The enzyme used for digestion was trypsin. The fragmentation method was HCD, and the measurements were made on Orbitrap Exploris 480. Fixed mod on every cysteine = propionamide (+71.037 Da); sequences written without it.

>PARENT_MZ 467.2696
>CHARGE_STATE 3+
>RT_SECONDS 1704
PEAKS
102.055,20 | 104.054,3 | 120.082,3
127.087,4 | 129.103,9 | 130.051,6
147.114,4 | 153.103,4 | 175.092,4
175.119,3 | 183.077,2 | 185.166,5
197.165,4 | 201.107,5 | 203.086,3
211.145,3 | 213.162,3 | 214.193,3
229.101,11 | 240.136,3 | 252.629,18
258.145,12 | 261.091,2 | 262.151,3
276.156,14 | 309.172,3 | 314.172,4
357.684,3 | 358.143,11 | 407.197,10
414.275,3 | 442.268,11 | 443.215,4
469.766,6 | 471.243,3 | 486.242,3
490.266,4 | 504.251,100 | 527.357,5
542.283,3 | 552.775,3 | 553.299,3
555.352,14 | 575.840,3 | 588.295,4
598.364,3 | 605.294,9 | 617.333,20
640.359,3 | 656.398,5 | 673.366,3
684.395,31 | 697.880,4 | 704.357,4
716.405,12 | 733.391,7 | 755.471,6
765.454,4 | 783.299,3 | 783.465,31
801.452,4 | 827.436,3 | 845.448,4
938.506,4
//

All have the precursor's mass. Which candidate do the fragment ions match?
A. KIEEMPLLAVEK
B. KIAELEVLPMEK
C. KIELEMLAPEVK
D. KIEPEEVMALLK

B, KIAELEVLPMEK. Matching the b and y ions to the spectrum gives 2 for A, 13 for B, 2 for C and 1 for D.

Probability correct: 0.99
Peaks accounted for:
y_1: 147.11
y_2: 276.16
y_3: 407.20
y_4: 504.25
y_4^2+: 252.63
y_5: 617.33
y_5^2+: 309.17
y_6: 716.41
y_7: 845.45
b_4: 442.27
b_5: 555.35
b_6: 684.40
b_7: 783.47
y_1-H2O: 129.10
y_2-H2O: 258.15
y_4-H2O: 486.24
y_7-H2O: 827.44
b_7-H2O: 765.45
a_2: 214.19
a_4: 414.28
a_5: 527.36
a_6: 656.40
a_7: 755.47
int VL-CO: 185.17
int PM-CO: 201.11
int LP: 211.15
int VL: 213.16
int PM: 229.10
int ME: 261.09
int IAE: 314.17
int PME: 358.14
int AELE: 443.22
Imm-E: 102.06
Imm-M: 104.05